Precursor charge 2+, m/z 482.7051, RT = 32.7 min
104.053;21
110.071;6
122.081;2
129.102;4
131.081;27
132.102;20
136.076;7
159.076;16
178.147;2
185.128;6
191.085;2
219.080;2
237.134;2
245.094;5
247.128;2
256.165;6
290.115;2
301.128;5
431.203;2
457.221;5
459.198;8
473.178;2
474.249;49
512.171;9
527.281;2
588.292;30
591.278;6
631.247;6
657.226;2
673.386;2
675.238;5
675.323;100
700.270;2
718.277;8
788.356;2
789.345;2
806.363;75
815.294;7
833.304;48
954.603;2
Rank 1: GTYHGDSDL
Certainty: very high
Chemical formula: C40H57N11O17 | Calculated mass: 963.3934 Da | Share of listed intensity explained: 32% | Bonds covered: 5 of 8 | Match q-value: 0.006 | Neutral mass: 963.396 Da | Stretches of unproven order: G1-T2, Y3-H4, G5-D6
Fragment ions:
  110.07 H immonium
  131.08 a2
  132.10 y1
  136.08 Y immonium
  159.08 b2
  247.13 y2
  431.20 a4
  459.20 b4
  473.18 internal-YHGD
  631.25 b6
  700.27 b7-H2O
  718.28 b7
  815.29 b8-H2O
  833.30 b8

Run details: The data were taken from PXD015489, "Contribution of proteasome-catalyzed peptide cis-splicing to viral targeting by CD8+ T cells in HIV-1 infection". Source organism: Homo sapiens. Cells lysed, HLA-I complexes immunoprecipitated with W6/32, peptides acid-eluted, RP-HPLC fractionated (odd/even pools without beta2-microglobulin), label-free LC-MS/MS on Orbitrap Fusion Lumos with de novo sequencing. Sample details: strain: CD4.221 HLA-C*03:03 transfectant; material: B cell line cells; treatment: HIV-1 NL4-3 infection; extract: HLA class I-bound peptides (W6/32 immunoprecipitation). The peptides were analyzed without enzymatic digestion. Spectrometer: Orbitrap Fusion Lumos.